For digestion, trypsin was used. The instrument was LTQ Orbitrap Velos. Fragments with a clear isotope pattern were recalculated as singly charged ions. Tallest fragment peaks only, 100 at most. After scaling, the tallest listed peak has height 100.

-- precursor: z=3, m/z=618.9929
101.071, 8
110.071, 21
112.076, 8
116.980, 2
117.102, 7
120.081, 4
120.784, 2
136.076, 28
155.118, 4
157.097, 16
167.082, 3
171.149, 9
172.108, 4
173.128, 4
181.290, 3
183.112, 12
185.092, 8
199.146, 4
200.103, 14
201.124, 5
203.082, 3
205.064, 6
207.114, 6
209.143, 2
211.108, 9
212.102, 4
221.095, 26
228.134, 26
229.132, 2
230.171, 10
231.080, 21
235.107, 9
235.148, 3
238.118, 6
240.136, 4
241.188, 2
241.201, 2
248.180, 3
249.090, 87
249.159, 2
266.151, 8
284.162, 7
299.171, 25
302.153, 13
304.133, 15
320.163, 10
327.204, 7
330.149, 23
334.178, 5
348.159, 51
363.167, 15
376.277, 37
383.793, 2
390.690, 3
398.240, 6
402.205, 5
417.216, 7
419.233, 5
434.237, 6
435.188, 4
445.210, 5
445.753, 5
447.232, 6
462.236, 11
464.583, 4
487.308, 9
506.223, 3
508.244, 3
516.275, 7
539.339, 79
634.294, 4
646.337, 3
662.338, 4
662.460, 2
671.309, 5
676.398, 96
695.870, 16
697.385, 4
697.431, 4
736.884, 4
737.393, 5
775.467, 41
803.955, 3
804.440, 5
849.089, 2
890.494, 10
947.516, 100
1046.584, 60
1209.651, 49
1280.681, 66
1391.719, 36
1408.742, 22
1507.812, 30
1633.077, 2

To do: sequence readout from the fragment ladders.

Precursor m/z = 618.9929, charge = 3+, neutral mass = 1853.957 Da.

y series, C-terminal residue first, counted from water plus a proton (19.018):
y1 376.277: +357.259 = K(+229.16)
y2 539.339: +163.062 = Y
y3 676.398: +137.059 = H
y4 775.467: +99.069 = V
y5 890.494: +115.027 = D
y6 947.516: +57.022 = G
y7 1046.584: +99.068 = V
y8 1209.651: +163.067 = Y
y9 1280.681: +71.030 = A
y10 1408.742: +128.061 = Q
y11 1507.812: +99.070 = V
Final y -> MH+: 347.15 = a gap, not read here

The b series goes from the N-terminus, and its starting value is a proton (1.007):
b2 249.090: +248.083 = a gap (could be M(+15.99) + T, in either order)
b3 348.159: +99.069 = V
b4 447.232: +99.073 = V

What the steps support is <gap 248.083>VVQAYVGDVHYK[+229.1629]; they leave the rest open.

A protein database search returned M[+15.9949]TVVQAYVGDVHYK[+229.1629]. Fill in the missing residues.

Gap 248.083 -> M[+15.9949]T (248.083)
Peptide mass: 1853.955 Da (calculated).

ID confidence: 99%
Annotation: 101.071 = Imm-Q, 110.071 = Imm-H, 136.076 = Imm-Y, 157.097 = internal VG, 171.149 = internal VV-CO, 172.108 = internal QA-CO, 173.128 = internal TV-CO, 183.112 = internal TV-H2O, 185.092 = b2-CH4SO, 199.146 = internal VV, 200.103 = internal QA, 201.124 = internal TV, 207.114 = internal AY-CO, 221.095 = a2, 228.134 = internal VQ, 230.171 = tag ion, 231.080 = b2-H2O, 235.107 = internal AY, 249.090 = b2, 284.162 = b3-CH4SO, 299.171 = internal VQA, 320.163 = a3, 327.204 = internal VVQ, 330.149 = b3-H2O, 334.178 = internal AYV, 348.159 = b3, 363.167 = internal QAY, 376.277 = y1, 398.240 = internal VVQA, 419.233 = a4, 435.188 = internal YVGD, 445.753 = y5²⁺, 447.232 = b4, 462.236 = internal VQAY, 539.339 = y2, 676.398 = y3, 695.870 = y10-H2O²⁺, 775.467 = y4, 890.494 = y5, 947.516 = y6, 1046.584 = y7, 1209.651 = y8, 1280.681 = y9, 1391.719 = y10-NH3, 1408.742 = y10, 1507.812 = y11